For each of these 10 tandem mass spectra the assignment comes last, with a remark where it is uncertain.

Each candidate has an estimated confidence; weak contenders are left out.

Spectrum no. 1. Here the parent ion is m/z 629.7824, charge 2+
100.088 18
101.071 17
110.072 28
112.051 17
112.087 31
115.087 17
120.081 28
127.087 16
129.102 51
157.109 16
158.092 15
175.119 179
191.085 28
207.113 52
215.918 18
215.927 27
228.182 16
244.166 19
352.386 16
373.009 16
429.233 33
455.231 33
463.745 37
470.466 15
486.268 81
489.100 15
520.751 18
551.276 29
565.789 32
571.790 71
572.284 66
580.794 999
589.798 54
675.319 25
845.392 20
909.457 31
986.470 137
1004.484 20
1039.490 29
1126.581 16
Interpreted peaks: nothing assigned
Proposed sequence: unassigned

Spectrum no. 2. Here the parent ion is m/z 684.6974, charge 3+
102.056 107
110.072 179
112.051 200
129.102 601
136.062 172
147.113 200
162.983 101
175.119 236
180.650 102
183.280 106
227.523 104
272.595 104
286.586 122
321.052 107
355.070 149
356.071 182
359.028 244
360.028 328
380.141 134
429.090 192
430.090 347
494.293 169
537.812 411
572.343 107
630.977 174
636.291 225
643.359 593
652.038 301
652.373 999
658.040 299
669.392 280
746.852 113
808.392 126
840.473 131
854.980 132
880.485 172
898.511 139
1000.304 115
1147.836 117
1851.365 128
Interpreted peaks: nothing assigned
Proposed sequence: unassigned

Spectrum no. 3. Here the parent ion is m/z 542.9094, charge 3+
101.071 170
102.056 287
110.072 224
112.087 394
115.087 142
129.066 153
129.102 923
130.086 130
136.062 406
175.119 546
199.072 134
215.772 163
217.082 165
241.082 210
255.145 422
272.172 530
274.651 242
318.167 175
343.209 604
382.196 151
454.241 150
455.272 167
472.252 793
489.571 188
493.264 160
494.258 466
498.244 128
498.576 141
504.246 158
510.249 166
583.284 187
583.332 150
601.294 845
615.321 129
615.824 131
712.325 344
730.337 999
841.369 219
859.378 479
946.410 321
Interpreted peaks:
y6 730.337
y5 601.294
y4 472.252
y3 343.209
y1 175.119
y2 272.172
y7 859.378
y2-NH3 255.145
imm(R-NH3) 112.087
y6-H2O 712.325
y8 946.410
imm(E) 102.056
y7-H2O 841.369
y5-H2O 583.284
imm(Q) 101.071
b4-H3PO4 455.272
precursor-H3PO4+++ 510.249
int(SE) 217.082
y4-H2O 454.241
b5-H3PO4 583.332
int(SE-H2O) 199.072
Proposed sequence: RKTS(ph)QSEEEEAPR 50% / RKT(ph)SQSEEEEAPR 45%
Too few site-determining ions to place the modification firmly.

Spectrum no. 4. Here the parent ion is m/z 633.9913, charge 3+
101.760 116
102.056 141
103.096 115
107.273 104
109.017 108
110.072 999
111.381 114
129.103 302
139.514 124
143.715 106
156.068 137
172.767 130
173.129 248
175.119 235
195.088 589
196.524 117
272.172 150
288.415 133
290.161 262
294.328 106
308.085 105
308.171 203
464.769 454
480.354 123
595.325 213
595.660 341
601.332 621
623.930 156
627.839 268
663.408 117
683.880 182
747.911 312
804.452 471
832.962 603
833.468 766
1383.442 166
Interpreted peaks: nothing assigned
Proposed sequence: no reliable match

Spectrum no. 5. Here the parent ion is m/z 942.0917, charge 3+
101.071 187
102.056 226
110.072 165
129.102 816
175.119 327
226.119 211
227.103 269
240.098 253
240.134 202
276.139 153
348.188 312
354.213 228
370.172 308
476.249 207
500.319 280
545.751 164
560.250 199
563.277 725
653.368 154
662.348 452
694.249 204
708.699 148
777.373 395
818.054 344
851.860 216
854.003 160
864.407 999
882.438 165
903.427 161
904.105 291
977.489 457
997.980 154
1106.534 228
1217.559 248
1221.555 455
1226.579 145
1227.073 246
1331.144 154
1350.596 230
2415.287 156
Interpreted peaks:
y9 864.407
y1-H2O 129.102
y6 563.277
y10 977.489
y12 1221.555
y7 662.348
y8 777.373
y4 348.188
b4-H3PO4 370.172
int(PE) 227.103
b11 1217.559
y13 1350.596
int(PQK) 354.213
y11 1106.534
imm(E) 102.056
int(PQ) 226.119
y5 476.249
b6 694.249
imm(Q) 101.071
int(PQKAVE) 653.368
Proposed sequence: VSNS(ph)PEPQKAVEQEDELSDVSQGGSK 85% / VS(ph)NSPEPQKAVEQEDELSDVSQGGSK 15%
Too few site-determining ions to place the modification firmly.
Modified residues: phosphorylation on S4; Matched intensity: 64%; Backbone bonds with an ion: 12 of 25

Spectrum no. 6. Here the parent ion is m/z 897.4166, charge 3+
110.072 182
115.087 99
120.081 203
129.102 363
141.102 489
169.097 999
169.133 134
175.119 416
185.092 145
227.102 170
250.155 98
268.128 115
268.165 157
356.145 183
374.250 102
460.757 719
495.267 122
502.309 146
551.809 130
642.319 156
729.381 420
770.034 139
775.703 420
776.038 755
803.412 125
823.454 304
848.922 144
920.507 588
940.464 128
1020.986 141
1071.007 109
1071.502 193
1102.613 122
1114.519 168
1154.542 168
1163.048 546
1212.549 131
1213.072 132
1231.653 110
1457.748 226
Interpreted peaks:
b2 169.097
y8++ 460.757
y8 920.507
y21-H3PO4++ 1163.048
a2 141.102
y13-H3PO4++ 729.381
y1 175.119
y7 823.454
y13-H3PO4 1457.748
imm(F) 120.081
y19-H3PO4++ isotope 1071.502
int(PEE) 356.145
imm(H) 110.072
int(PE) 227.102
y20-H3PO4++ 1114.519
b3 268.165
y4 502.309
int(PS) 185.092
y10-H3PO4++ 551.809
y17-H3PO4++ 940.464
y9-H3PO4++ 495.267
y10-H3PO4 1102.613
y11-H3PO4 1231.653
y19-H3PO4++ 1071.007
y3 374.250
b3-H2O 250.155
Proposed sequence: APVPSTC(cam)SSTFPEELS(ph)PPSHQAKR 99%
Modified residues: carbamidomethylation on C7 and phosphorylation on S16; Matched intensity: 70%; Backbone bonds with an ion: 7 of 23

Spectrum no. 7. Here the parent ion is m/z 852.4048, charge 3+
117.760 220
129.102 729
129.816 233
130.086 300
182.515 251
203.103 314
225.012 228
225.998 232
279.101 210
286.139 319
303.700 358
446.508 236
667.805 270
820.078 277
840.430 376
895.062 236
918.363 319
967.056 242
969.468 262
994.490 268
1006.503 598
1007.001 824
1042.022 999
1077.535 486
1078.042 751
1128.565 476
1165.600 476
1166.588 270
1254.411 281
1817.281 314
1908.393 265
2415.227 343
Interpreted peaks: nothing assigned
Proposed sequence: no reliable match

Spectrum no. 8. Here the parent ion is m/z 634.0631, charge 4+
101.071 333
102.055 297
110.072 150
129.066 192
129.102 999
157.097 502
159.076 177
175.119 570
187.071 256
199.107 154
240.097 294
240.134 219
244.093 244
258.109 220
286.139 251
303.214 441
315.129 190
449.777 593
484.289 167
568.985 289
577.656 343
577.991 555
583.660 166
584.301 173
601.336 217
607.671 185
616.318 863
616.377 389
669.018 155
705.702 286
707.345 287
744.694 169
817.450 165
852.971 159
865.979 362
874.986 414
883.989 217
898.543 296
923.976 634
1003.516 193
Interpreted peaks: nothing assigned
Proposed sequence: unknown

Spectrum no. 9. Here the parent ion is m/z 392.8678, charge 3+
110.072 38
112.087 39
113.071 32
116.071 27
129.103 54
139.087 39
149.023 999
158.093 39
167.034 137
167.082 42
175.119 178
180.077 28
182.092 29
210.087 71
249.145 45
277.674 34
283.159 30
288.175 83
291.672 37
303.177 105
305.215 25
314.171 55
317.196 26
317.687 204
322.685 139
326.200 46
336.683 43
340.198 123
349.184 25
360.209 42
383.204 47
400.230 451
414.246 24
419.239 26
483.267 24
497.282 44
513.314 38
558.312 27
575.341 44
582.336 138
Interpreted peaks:
y4 400.230
y1 175.119
b5-H3PO4 582.336
b6-H3PO4++ 340.198
y3 303.177
y4-NH3 383.204
y5++ 249.145
y5 497.282
precursor-H3PO4+++ 360.209
y1-NH3 158.093
imm(R-NH3) 112.087
b4 513.314
b5-H3PO4++ 291.672
b3 414.246
Proposed sequence: KREVS(ph)PPGAR 99%
Modified residues: phosphorylation on S5; Matched intensity: 37%; Backbone bonds with an ion: 6 of 9

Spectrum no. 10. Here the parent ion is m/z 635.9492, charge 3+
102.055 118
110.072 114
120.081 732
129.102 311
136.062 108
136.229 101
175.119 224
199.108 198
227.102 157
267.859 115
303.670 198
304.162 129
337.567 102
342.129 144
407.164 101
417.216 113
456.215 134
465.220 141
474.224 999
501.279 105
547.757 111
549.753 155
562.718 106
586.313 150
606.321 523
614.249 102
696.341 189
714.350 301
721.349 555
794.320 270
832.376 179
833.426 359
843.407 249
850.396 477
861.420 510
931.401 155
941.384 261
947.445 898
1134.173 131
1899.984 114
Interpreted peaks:
y8++ 474.224
y8 947.445
imm(F) 120.081
y6 721.349
y5 606.321
b9-H3PO4 861.420
y7 850.396
b8-H3PO4 714.350
b8-H2O 794.320
b9-H2O 941.384
y1 175.119
int(PE-CO) 199.108
y7-H2O 832.376
int(PE) 227.102
int(PED) 342.129
y8-H2O++ 465.220
y2 304.162
imm(E) 102.055
y9++ 547.757
b5 501.279
Proposed sequence: ASSRVS(ph)GSFPEDSSKER 65% / ASS(ph)RVSGSFPEDSSKER 15% / AS(ph)SRVSGSFPEDSSKER 10% / ASSRVSGS(ph)FPEDSSKER 10%
Too few site-determining ions to place the modification firmly.

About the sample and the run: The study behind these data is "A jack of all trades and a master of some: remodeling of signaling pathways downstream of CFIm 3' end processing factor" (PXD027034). Derived from Homo sapiens. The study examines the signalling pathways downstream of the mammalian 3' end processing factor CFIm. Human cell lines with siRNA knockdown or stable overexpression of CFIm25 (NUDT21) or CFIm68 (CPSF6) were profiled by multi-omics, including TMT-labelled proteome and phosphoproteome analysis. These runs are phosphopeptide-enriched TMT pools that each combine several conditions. Analysis was carried out on Q Exactive HF.